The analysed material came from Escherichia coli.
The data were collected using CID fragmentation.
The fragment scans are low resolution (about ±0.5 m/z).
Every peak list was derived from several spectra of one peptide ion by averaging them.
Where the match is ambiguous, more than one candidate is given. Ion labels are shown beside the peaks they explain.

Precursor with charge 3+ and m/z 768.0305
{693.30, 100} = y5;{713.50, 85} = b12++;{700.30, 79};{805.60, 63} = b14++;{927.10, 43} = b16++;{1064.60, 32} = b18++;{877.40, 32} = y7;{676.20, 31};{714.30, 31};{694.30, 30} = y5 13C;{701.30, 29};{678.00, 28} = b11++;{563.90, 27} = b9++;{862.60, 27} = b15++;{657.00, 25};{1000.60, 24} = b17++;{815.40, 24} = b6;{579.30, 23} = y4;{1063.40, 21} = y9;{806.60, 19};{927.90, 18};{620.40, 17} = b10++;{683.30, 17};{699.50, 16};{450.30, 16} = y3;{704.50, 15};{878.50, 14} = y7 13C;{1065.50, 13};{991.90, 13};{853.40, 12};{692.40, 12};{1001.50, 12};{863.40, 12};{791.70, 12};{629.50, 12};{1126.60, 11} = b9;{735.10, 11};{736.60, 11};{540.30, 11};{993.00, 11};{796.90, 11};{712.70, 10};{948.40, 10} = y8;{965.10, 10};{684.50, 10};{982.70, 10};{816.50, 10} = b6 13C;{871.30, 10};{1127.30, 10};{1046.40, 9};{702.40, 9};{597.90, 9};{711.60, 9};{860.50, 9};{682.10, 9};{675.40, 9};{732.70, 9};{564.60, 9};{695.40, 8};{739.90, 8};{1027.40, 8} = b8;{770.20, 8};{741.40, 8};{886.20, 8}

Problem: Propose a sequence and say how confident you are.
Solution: WDRDELPDVIDALANEM[+15.9949]QR
Assignment confidence: 99%